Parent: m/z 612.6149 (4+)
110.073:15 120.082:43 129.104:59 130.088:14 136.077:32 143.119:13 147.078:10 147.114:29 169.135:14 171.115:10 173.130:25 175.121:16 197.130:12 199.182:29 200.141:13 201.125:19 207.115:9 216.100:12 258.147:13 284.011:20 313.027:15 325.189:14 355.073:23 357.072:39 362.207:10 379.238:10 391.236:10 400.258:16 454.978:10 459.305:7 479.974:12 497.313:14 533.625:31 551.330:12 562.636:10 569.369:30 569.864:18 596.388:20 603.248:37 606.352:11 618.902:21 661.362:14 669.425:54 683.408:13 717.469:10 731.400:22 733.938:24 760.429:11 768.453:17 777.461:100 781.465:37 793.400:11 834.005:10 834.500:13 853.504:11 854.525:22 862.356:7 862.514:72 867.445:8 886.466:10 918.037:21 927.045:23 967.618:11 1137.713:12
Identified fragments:
  147.114 y1
  362.207 y3
  197.130 y5+++
  717.469 y6
  854.525 y7
  967.618 y8
  1137.713 y10
  569.369 y10++
  618.902 y11++
  669.425 y12++
  733.938 y13++
  777.461 y14++
  834.005 y15++
  862.514 y16++
  683.408 y19+++
  200.141 b2
  400.258 b4
  497.313 b5
  596.388 b6
  781.465 b8
  391.236 b8++
  129.104 y1-H2O
  130.088 y1-NH3
  258.147 y2-NH3
  768.453 y14-H2O++
  853.504 y16-H2O++
  918.037 y17-NH3++
  143.119 GL-CO internal
  171.115 GL internal
  173.130 SL-CO internal
  201.125 SL internal
  216.100 SQ internal
  325.189 PVQ internal
  110.073 imm. H
  834.500 y15++ isotope
Likeliest peptide: AKSLPVQGLSETVGILHKVKSQK - very high
Share of listed intensity explained: 61%
Protein match: GRAM domain-containing protein 2B (GRAMD2B, Q96HH9)
Neutral mass: 2446.430 Da

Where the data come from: Sample species: Homo sapiens. The enzyme used for digestion was trypsin. Fragmentation was done with HCD.